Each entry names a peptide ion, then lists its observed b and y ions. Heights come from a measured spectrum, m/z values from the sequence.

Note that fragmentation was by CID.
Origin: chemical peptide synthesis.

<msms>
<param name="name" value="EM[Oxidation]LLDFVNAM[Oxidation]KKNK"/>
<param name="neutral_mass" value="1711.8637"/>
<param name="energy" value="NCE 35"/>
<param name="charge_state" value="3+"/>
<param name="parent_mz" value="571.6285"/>
<peak_mz>195.1290 259.1765 261.1557 277.0853 332.6942 368.2127 389.2507 390.1693 425.2342 474.7684 503.2534 517.3456 548.3026 605.8161 618.2803 662.3581 662.8174 664.3810 718.9001 726.8649 735.4182 765.3488 783.8864 849.4611 864.4172 948.5295 978.4601 1049.4972 1196.5326 1324.6276 1436.7930</peak_mz>
<intensity>29 165 8 11 1 8 3 6 48 52 3 4 227 999 4 520 520 4 581 5 2 1 28 2 1 1 1 1 1 1 1</intensity>
<ann>"y(3) 2+" "y(4) 2+" "y(2)" "b(2)" "y(5) 2+" "y(6) 2+" "y(3)" "b(3)" "y(7) 2+" "y(8) 2+" "b(4)" "y(4)" "y(9) 2+" "y(10) 2+" "b(5)" "y(11) 2+" "b(11) 2+" "y(5)" "y(12) 2+" "b(12) 2+" "y(6)" "b(6)" "b(13) 2+" "y(7)" "b(7)" "y(8)" "b(8)" "b(9)" "b(10)" "b(11)" "y(12)"</ann>
</msms>

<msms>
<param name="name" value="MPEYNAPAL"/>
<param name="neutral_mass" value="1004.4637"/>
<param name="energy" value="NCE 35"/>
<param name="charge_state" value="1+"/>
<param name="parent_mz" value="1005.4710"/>
<peak_mz>300.1918 358.1431 371.2289 485.2718 521.2064 635.2494 648.3351 706.2865 777.3777 803.3392 874.3763 874.4305</peak_mz>
<intensity>38 34 27 17 46 141 36 999 11 32 208 208</intensity>
<ann>"y(3)" "b(3)" "y(4)" "y(5)" "b(4)" "b(5)" "y(6)" "b(6)" "y(7)" "b(7)" "b(8)" "y(8)"</ann>
</msms>

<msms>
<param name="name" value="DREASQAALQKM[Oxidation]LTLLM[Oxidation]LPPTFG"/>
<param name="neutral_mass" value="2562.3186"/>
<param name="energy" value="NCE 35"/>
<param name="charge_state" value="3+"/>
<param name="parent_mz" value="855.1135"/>
<peak_mz>272.1353 280.1272 324.1554 344.1565 401.1779 415.1936 421.2082 472.2150 518.2609 559.2471 599.8124 631.3450 673.3301 687.3057 729.8721 747.4089 758.3428 778.3804 780.3959 811.4382 836.9380 891.4645 893.4800 903.4988 942.4639 966.9977 1004.5485 1023.5397 1046.5627 1070.5225 1072.0662 1105.5962 1120.5925 1146.6025 1171.1163 1198.6174 1218.6803 1224.6531 1244.6505 1345.6528 1365.7157 1493.8107 1672.8687</peak_mz>
<intensity>1 1 3 1 5 7 22 15 310 8 10 31 11 24 41 16 26 41 166 33 226 77 92 1 23 113 21 999 4 32 30 19 7 7 57 4 5 13 7 2 7 1 1</intensity>
<ann>"b(2)" "b(5) 2+" "y(3)" "b(6) 2+" "b(3)" "b(8) 2+" "y(4)" "b(4)" "y(5)" "b(5)" "b(11) 2+" "y(6)" "b(12) 2+" "b(6)" "b(13) 2+" "y(13) 2+" "b(7)" "y(7)" "b(14) 2+" "y(14) 2+" "b(15) 2+" "y(8)" "b(16) 2+" "y(16) 2+" "b(9)" "b(17) 2+" "y(9)" "b(18) 2+" "y(19) 2+" "b(10)" "b(19) 2+" "y(10)" "b(20) 2+" "y(21) 2+" "b(21) 2+" "b(11)" "y(11)" "y(22) 2+" "b(22) 2+" "b(12)" "y(12)" "y(13)" "b(15)"</ann>
</msms>

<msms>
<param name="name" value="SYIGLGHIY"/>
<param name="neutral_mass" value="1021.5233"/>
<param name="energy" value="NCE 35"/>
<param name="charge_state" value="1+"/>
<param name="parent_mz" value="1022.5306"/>
<peak_mz>295.1652 364.1867 421.2082 432.2242 489.2456 534.2922 591.3137 602.3297 659.3511 728.3726 772.4352 841.4567 935.4985</peak_mz>
<intensity>3 1 8 24 26 7 22 11 55 392 41 999 3</intensity>
<ann>"y(2)" "b(3)" "b(4)" "y(3)" "y(4)" "b(5)" "b(6)" "y(5)" "y(6)" "b(7)" "y(7)" "b(8)" "y(8)"</ann>
</msms>

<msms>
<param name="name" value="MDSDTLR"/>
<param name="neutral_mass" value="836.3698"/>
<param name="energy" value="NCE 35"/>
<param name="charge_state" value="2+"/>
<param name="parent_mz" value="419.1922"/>
<peak_mz>175.1190 247.0747 288.2030 296.1585 334.1067 389.2507 449.1337 504.2776 550.1813 591.3097 663.2654 706.3366</peak_mz>
<intensity>92 473 49 12 50 162 51 90 22 999 39 618</intensity>
<ann>"y(1)" "b(2)" "y(2)" "y(5) 2+" "b(3)" "y(3)" "b(4)" "y(4)" "b(5)" "y(5)" "b(6)" "y(6)"</ann>
</msms>

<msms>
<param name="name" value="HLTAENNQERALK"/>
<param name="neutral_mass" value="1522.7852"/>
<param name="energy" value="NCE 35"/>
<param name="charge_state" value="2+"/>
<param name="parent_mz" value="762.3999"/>
<peak_mz>251.1503 331.2340 352.1979 423.2350 487.3351 519.2360 551.2860 552.2776 597.2865 616.3777 632.8051 637.3284 689.3471 693.8704 744.4363 780.3635 858.4792 908.4221 972.5221 1037.4647 1101.5647 1172.6018 1193.5658 1264.6029 1273.6495</peak_mz>
<intensity>602 135 79 36 196 35 13 194 49 180 505 350 965 447 557 38 150 81 546 126 164 363 92 11 999</intensity>
<ann>"b(2)" "y(3)" "b(3)" "b(4)" "y(4)" "b(9) 2+" "y(9) 2+" "b(5)" "b(10) 2+" "y(5)" "b(11) 2+" "y(11) 2+" "b(12) 2+" "y(12) 2+" "y(6)" "b(7)" "y(7)" "b(8)" "y(8)" "b(9)" "y(9)" "y(10)" "b(10)" "b(11)" "y(11)"</ann>
</msms>

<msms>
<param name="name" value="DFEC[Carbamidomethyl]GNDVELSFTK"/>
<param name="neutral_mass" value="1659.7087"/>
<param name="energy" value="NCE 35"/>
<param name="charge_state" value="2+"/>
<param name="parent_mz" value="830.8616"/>
<peak_mz>248.1605 263.1026 392.1452 395.2289 412.2316 469.7451 482.2609 526.7666 552.1759 555.2773 595.3450 609.1973 635.2926 699.8139 723.2403 724.3876 773.3481 823.4560 838.2672 937.3356 938.4829 1052.5259 1066.3782 1109.5474 1179.4623 1266.4943 1269.5780 1398.6206 1413.5627 1514.6104</peak_mz>
<intensity>68 83 200 328 1 1 999 4 215 10 567 66 370 813 137 916 146 249 42 328 434 223 291 927 627 262 957 126 85 82</intensity>
<ann>"y(2)" "b(2)" "b(3)" "y(3)" "y(7) 2+" "y(8) 2+" "y(4)" "y(9) 2+" "b(4)" "y(10) 2+" "y(5)" "b(5)" "y(11) 2+" "y(12) 2+" "b(6)" "y(6)" "y(13) 2+" "y(7)" "b(7)" "b(8)" "y(8)" "y(9)" "b(9)" "y(10)" "b(10)" "b(11)" "y(11)" "y(12)" "b(12)" "b(13)"</ann>
</msms>

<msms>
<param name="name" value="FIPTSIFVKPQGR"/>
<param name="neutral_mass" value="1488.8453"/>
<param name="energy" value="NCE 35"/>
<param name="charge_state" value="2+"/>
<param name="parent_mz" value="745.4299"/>
<peak_mz>232.1404 261.1598 358.2125 360.1990 416.2454 457.2518 459.2602 516.3035 517.3077 546.2922 565.8340 566.8273 585.3467 615.3537 658.3741 659.3763 671.8957 684.4152 806.4447 831.4835 905.5131 944.5676 1031.5996 1033.6080 1130.6609 1132.6473 1229.7001 1258.7194 1315.7408 1342.7842</peak_mz>
<intensity>1 6 3 2 5 96 4 25 1 15 6 10 62 999 4 18 12 48 10 103 32 32 19 9 2 12 69 2 2 1</intensity>
<ann>"y(2)" "b(2)" "b(3)" "y(3)" "y(7) 2+" "y(4)" "b(4)" "y(9) 2+" "b(9) 2+" "b(5)" "b(10) 2+" "y(10) 2+" "y(5)" "y(11) 2+" "b(12) 2+" "b(6)" "y(12) 2+" "y(6)" "b(7)" "y(7)" "b(8)" "y(8)" "y(9)" "b(9)" "b(10)" "y(10)" "y(11)" "b(11)" "b(12)" "y(12)"</ann>
</msms>

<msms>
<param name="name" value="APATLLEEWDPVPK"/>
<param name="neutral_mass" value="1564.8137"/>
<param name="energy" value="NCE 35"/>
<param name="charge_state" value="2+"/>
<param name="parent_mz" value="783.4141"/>
<peak_mz>240.1343 244.1656 341.1819 343.2340 435.7214 440.2867 454.2660 500.2427 555.3137 556.7848 567.3501 613.3268 663.8506 696.3926 699.3692 741.3930 747.8956 825.4352 870.4356 999.4782 1011.5146 1112.5623 1126.5415 1223.5942 1225.6464 1322.6627 1326.6940 1397.7311 1419.7155</peak_mz>
<intensity>8 325 44 17 2 681 135 9 331 8 160 5 9 199 22 321 136 269 354 629 308 730 999 12 169 808 127 62 29</intensity>
<ann>"b(3)" "y(2)" "b(4)" "y(3)" "y(7) 2+" "y(4)" "b(5)" "y(8) 2+" "y(5)" "y(9) 2+" "b(6)" "y(10) 2+" "y(11) 2+" "b(7)" "y(12) 2+" "y(6)" "y(13) 2+" "b(8)" "y(7)" "y(8)" "b(9)" "y(9)" "b(10)" "b(11)" "y(10)" "b(12)" "y(11)" "y(12)" "b(13)"</ann>
</msms>

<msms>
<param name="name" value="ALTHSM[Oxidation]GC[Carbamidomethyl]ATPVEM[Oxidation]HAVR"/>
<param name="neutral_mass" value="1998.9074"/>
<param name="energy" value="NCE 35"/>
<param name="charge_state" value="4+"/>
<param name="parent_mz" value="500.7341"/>
<peak_mz>173.1159 175.1190 185.1284 241.6453 255.6372 274.1874 286.1761 286.4814 315.1630 318.8324 329.1549 345.2245 352.5149 357.6656 376.1940 379.6843 429.2185 429.5375 437.6809 448.5447 473.1995 477.7449 482.2834 510.2671 523.7233 526.5671 528.2687 552.5707 563.7873 572.2497 572.2535 605.9360 621.7839 629.3188 643.8026 657.3025 672.3134 686.3052 714.3239 758.3614 789.3471 857.4298 863.8709 874.3546 945.3917 954.4825 1046.4393 1055.5303</peak_mz>
<intensity>3 5 54 5 1 10 5 5 40 74 12 11 65 26 4 3 79 39 92 36 124 620 30 12 131 25 199 1 305 19 19 999 2 7 82 16 50 8 15 11 12 3 2 13 20 6 10 1</intensity>
<ann>"y(3) 2+" "y(1)" "b(2)" "y(4) 2+" "b(5) 2+" "y(2)" "b(3)" "y(7) 3+" "y(5) 2+" "y(8) 3+" "b(6) 2+" "y(3)" "y(9) 3+" "b(7) 2+" "y(10) 3+" "y(6) 2+" "y(7) 2+" "y(11) 3+" "b(8) 2+" "y(12) 3+" "b(9) 2+" "y(8) 2+" "y(4)" "b(5)" "b(10) 2+" "y(14) 3+" "y(9) 2+" "b(15) 3+" "y(10) 2+" "b(11) 2+" "y(15) 3+" "y(16) 3+" "b(12) 2+" "y(5)" "y(11) 2+" "b(6)" "y(12) 2+" "b(13) 2+" "b(7)" "y(6)" "y(14) 2+" "y(7)" "b(16) 2+" "b(8)" "b(9)" "y(8)" "b(10)" "y(9)"</ann>
</msms>

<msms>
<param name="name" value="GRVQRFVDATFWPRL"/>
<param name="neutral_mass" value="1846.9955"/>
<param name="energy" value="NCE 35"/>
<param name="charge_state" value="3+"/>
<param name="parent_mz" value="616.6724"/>
<peak_mz>193.1315 214.1299 221.1321 286.1712 288.2030 299.1826 313.1983 372.7168 385.2558 410.2292 422.2510 441.2568 479.7645 503.2613 515.2831 552.7955 565.8069 571.3351 597.3580 626.3297 639.3411 704.3802 718.4035 732.3807 744.4264 768.4095 780.9072 817.9437 819.4512 843.4948 858.9577 890.4883 958.5217 1005.5153 1029.5588 1104.5836 1130.6066 1251.6521 1277.6749</peak_mz>
<intensity>4 8 2 7 18 50 12 32 58 1 27 18 999 37 77 129 39 103 37 17 71 19 147 200 5 24 22 122 135 11 32 349 13 49 22 10 1 15 2</intensity>
<ann>"y(3) 2+" "b(2)" "b(4) 2+" "y(4) 2+" "y(2)" "b(5) 2+" "b(3)" "b(6) 2+" "y(3)" "y(6) 2+" "b(7) 2+" "b(4)" "b(8) 2+" "y(8) 2+" "b(9) 2+" "y(9) 2+" "b(10) 2+" "y(4)" "b(5)" "y(10) 2+" "b(11) 2+" "y(11) 2+" "y(5)" "b(12) 2+" "b(6)" "y(12) 2+" "b(13) 2+" "y(13) 2+" "y(6)" "b(7)" "b(14) 2+" "y(7)" "b(8)" "y(8)" "b(9)" "y(9)" "b(10)" "y(10)" "b(11)"</ann>
</msms>